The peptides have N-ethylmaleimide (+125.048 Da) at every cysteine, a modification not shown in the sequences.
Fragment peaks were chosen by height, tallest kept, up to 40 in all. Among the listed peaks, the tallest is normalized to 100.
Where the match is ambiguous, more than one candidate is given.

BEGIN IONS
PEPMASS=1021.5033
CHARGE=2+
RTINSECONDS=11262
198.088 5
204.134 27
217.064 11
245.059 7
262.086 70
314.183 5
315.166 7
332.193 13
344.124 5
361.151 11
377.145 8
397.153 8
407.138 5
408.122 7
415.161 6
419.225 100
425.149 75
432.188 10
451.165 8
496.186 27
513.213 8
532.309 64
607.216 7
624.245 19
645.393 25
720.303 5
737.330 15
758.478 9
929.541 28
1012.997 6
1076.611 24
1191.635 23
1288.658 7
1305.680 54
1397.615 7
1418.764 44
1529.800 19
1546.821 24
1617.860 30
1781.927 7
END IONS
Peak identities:
- y4, 419.225
- b3, 425.149
- b2, 262.086
- y5, 532.309
- y12, 1305.680
- y13, 1418.764
- y15, 1617.860
- y9, 929.541
- b4, 496.186
- y2, 204.134
- y6, 645.393
- y14, 1546.821
- y10, 1076.611
- y11, 1191.635
- b5, 624.245
- y14-NH3, 1529.800
- b6, 737.330
- y3, 332.193
- b3-CH4SO, 361.151
- b4-CH4SO, 432.188
- y7, 758.478
- a3, 397.153
- internal NDF, 377.145
- b3-NH3, 408.122
- y3-NH3, 315.166
- b12, 1397.615
- y12-NH3, 1288.658
- b5-NH3, 607.216
- b2-NH3, 245.059
- p-NH3++, 1012.997
- b2-CH4SO, 198.088
- b6-NH3, 720.303
- b3-H2O, 407.138
- y3-H2O, 314.183
Assignment: M(+15.99)NYAQLNDFGNLIISQGK (very high, 99%)
Elemental formula: C89H140N24O29S
Calculated monoisotopic mass: 2040.9939 Da
Mass error: -0.9 ppm
Bond coverage: 14 of 17
Precursor neutral mass: 2040.992 Da

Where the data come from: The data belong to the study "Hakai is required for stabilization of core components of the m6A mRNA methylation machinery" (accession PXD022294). The sample was prepared from Drosophila melanogaster. Sample conditions: strain: S2R+; material: cells; genotype: control knockdown (lacZ dsRNA). Protease for the digest: trypsin. MS/MS on Q Exactive Plus, fragmentation by HCD.